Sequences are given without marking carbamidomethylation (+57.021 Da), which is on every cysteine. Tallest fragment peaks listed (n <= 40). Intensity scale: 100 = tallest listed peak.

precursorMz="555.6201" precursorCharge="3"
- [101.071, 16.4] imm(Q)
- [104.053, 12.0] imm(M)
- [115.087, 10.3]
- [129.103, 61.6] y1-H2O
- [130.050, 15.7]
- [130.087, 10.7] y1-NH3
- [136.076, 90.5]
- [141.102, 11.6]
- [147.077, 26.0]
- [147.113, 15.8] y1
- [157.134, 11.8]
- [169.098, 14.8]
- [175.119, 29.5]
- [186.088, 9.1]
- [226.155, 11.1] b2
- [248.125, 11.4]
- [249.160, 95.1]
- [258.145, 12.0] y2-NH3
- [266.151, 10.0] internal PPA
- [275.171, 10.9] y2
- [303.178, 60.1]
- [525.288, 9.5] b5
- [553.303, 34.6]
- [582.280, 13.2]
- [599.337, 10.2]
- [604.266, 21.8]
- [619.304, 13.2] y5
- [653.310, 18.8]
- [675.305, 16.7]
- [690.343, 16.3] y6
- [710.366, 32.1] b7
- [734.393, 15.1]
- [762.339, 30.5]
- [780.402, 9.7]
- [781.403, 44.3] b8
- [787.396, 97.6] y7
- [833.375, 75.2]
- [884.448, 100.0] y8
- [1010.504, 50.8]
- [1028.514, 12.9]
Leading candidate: KPPAMGQAPPATNEQK, 99%
PTMs: none
Precursor error: +2.0 ppm
Intensity explained: 41%
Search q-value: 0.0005
Observed mass: 1663.838 Da

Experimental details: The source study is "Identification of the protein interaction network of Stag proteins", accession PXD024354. The biological material was derived from Homo sapiens. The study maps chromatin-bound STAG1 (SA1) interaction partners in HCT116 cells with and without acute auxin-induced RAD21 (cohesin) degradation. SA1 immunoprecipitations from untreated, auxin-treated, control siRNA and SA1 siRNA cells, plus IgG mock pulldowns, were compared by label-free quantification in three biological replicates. Recorded for this sample: strain: HCT116 RAD21-mAID-mClover OsTIR1; material: chromatin-bound protein immunoprecipitate. Proteins were digested with trypsin. What were the spectra measured on? Q Exactive. Peaks come from MaxQuant's processed lists, in which most multiply charged fragments are given as 1+.